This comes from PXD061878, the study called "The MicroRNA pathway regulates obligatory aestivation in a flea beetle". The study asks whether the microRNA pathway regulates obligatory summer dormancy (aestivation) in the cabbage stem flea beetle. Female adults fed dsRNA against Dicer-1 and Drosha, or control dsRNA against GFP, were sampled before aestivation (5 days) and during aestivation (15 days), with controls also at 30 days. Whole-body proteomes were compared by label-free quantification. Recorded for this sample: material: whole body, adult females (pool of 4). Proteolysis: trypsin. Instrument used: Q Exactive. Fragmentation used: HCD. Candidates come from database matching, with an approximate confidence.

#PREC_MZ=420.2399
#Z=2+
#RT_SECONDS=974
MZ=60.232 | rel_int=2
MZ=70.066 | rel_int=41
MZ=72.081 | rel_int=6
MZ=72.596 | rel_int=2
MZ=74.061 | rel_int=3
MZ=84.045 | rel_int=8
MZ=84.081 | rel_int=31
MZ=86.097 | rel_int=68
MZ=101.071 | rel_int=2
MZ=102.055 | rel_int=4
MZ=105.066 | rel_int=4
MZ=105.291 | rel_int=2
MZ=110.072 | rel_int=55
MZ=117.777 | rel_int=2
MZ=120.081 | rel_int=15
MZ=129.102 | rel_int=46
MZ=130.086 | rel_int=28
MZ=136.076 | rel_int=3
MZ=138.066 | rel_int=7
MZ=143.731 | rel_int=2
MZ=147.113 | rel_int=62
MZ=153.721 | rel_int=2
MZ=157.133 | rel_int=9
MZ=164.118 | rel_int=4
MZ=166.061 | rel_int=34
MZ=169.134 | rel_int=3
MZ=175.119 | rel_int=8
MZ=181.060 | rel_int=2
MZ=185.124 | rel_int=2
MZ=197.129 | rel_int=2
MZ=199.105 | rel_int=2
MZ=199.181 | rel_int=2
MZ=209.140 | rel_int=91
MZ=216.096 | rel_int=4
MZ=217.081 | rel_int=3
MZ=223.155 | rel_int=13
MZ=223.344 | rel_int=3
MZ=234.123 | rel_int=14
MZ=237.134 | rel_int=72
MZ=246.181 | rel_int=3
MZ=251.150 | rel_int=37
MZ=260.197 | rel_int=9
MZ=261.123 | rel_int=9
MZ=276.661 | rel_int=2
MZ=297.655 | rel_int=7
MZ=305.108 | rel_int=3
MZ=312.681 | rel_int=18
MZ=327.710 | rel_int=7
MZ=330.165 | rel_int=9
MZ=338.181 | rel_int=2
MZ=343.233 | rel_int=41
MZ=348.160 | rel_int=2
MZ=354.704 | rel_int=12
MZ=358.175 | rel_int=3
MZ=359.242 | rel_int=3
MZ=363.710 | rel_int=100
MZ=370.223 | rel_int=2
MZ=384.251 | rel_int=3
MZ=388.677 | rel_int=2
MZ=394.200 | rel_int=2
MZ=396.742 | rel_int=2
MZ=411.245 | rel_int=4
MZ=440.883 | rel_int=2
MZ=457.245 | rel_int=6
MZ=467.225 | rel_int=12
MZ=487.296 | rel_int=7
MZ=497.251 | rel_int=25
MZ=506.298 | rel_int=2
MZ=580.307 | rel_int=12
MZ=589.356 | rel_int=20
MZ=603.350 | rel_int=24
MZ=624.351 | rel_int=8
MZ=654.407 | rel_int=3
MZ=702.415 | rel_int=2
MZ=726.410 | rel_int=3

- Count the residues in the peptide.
  Residue count: 7.

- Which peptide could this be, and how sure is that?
  1. HVPYPVK [90%]

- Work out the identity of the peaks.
  70.066 imm(P), 72.081 imm(V), 84.081 imm(K-NH3), 110.072 imm(H), 129.102 y1-H2O, 130.086 y1-NH3, 136.076 imm(Y), 147.113 y1, 169.134 int(VP-CO), 197.129 int(VP), 209.140 a2, 237.134 b2, 246.181 y2, 261.123 int(PY), 297.655 b5²⁺, 338.181 b6-H2O²⁺, 343.233 y3, 358.175 int(PYP), 457.245 int(VPYP), 497.251 b4, 506.298 y4, 603.350 y5, 702.415 y6
Likely interfering peptide: IHSEILK, charge 2, m/z 420.25; its peaks: 251.150 b2, 260.197 y2, 467.225 b4, 580.307 b5, 589.356 y5, 726.410 y6